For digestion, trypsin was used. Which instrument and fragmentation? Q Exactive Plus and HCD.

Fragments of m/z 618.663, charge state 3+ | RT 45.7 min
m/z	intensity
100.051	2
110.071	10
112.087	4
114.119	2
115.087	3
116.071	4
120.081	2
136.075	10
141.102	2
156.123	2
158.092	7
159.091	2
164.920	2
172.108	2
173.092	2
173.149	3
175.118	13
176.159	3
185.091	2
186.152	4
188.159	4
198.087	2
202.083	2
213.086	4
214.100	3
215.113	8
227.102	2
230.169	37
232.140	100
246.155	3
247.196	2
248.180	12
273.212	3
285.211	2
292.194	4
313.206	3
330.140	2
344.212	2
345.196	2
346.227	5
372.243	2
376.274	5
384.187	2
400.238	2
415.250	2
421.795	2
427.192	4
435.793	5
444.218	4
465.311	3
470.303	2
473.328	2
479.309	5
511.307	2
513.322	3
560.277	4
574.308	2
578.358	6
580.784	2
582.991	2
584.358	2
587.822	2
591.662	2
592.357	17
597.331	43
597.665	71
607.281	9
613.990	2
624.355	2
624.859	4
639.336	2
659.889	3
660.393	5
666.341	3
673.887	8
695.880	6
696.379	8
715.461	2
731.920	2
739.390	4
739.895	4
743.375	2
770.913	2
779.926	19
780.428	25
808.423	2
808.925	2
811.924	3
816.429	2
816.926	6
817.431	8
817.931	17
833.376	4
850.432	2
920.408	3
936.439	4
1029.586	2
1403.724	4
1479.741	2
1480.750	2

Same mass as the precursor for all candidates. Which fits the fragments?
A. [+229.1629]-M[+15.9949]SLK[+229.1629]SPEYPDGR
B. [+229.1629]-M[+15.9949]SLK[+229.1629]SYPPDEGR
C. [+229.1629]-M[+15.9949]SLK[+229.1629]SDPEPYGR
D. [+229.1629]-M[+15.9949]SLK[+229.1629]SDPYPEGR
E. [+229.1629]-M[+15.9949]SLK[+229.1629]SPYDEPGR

(A)
In terms of matched b and y ions, the counts are 12 for A, 9 for B, 9 for C, 9 for D and 9 for E.

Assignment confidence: firm
Identified fragments:
mz,ion
232.140,y2
597.665,parent-CH4SO^3+ M+1
597.331,parent-CH4SO^3+
230.169,tag ion
175.118,y1
136.075,Y immonium
607.281,y5
215.113,y2-NH3
696.379,y10^2+ M+1
158.092,y1-NH3
695.880,y10^2+
739.895,y11^2+ M+1
833.376,y7
427.192,y4-NH3
739.390,y11^2+
444.218,y4
112.087,R-NH3 immonium
811.924,b10^2+
214.100,y4-NH3^2+
920.408,y8
513.322,b3-CH4SO
511.307,b5^2+
400.238,b2-CH4SO
624.355,b7^2+
330.140,y3-NH3
639.336,y9^2+